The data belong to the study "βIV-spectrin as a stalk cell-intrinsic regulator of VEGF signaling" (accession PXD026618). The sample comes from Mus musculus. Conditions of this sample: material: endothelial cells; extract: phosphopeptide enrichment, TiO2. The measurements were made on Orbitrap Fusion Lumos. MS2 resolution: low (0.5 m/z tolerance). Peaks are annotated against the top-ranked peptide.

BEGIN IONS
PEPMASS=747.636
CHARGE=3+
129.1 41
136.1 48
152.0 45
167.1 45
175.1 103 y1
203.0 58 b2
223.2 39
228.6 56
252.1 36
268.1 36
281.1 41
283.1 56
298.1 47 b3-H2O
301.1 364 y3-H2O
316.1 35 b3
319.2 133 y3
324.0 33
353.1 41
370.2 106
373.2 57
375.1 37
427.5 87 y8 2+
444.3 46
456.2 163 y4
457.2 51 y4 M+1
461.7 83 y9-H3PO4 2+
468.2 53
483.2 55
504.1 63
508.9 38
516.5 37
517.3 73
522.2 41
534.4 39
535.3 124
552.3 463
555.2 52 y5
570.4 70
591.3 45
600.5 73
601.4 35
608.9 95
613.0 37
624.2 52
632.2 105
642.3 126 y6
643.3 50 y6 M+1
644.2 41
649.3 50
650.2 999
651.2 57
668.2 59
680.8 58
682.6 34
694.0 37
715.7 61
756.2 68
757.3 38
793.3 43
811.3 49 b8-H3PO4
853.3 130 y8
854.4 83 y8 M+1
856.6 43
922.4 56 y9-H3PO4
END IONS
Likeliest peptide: DSLSTHTS[Phospho]PSQS[Phospho]PNSVHGSR
Confidence: 0.40
Lower-ranked matches: DSLS[Phospho]THTSPSQS[Phospho]PNSVHGSR (confidence 0.25); DSLSTHT[Phospho]SPSQS[Phospho]PNSVHGSR (confidence 0.10); DSLSTHTSPS[Phospho]QS[Phospho]PNSVHGSR (confidence 0.10); something else (confidence 0.15)
The fragments leave the site open.
Protein: Rabenosyn-5 (Rbsn, Q80Y56)
Residues: 207-226
Taxon: Mus musculus
Neutral mass: 2239.886 Da